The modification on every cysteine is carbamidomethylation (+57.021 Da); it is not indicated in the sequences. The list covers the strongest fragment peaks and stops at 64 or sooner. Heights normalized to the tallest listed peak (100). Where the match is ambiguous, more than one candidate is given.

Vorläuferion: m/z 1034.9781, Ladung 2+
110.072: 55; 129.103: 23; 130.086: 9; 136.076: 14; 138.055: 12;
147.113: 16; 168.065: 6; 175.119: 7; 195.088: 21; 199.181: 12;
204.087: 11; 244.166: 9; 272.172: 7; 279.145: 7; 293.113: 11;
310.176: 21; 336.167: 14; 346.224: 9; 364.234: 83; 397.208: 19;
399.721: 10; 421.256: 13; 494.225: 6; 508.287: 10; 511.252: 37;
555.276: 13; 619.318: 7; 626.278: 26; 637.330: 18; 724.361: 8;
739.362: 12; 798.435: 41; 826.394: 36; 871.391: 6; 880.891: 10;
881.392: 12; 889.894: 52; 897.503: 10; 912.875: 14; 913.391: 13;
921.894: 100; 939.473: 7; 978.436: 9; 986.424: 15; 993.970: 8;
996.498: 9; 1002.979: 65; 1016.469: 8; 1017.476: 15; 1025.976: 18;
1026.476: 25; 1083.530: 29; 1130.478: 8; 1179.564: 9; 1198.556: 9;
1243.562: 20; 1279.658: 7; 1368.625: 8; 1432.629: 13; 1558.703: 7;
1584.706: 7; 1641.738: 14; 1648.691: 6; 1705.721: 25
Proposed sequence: IIHGSESM[+15.9949]DSGISLDNSYK (high)
Chemical formula: C86H137N23O34S; Calculated mass: 2067.9419 Da; Mass error: -0.1 ppm; Explained intensity: 77%; Protein match: Caspase-3 (CASP3, P42574); Species: Homo sapiens
Annotated peaks:
* 110.072 = immonium H
* 129.103 = y1-H2O
* 130.086 = y1-NH3
* 136.076 = immonium Y
* 147.113 = y1
* 195.088 = int(HG)
* 199.181 = a2
* 310.176 = y2
* 346.224 = b3-H2O
* 364.234 = b3
* 397.208 = y3
* 421.256 = b4
* 494.225 = y4-NH3
* 508.287 = b5
* 511.252 = y4
* 619.318 = b6-H2O
* 626.278 = y5
* 637.330 = b6
* 724.361 = b7
* 739.362 = y6
* 826.394 = y7
* 871.391 = b8
* 889.894 = y17-CH4SO++
* 921.894 = y17++
* 939.473 = y8
* 978.436 = y18++
* 986.424 = b9
* 996.498 = y9
* 1002.979 = precursor-CH4SO++
* 1025.976 = precursor-H2O++
* 1026.476 = precursor-H2O++ M+1
* 1083.530 = y10
* 1130.478 = b11
* 1179.564 = b12-CH4SO
* 1198.556 = y11
* 1243.562 = b12
* 1368.625 = y13-CH4SO
* 1432.629 = y13
* 1558.703 = b15
* 1584.706 = y15-CH4SO
* 1648.691 = y15
* 1705.721 = y16

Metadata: Origin (species): Homo sapiens. Conditions of this sample: material: bladder tissue; method: LC-MS/MS, Q Exactive HF. Cleaved with trypsin. Precursor fragmentation: HCD.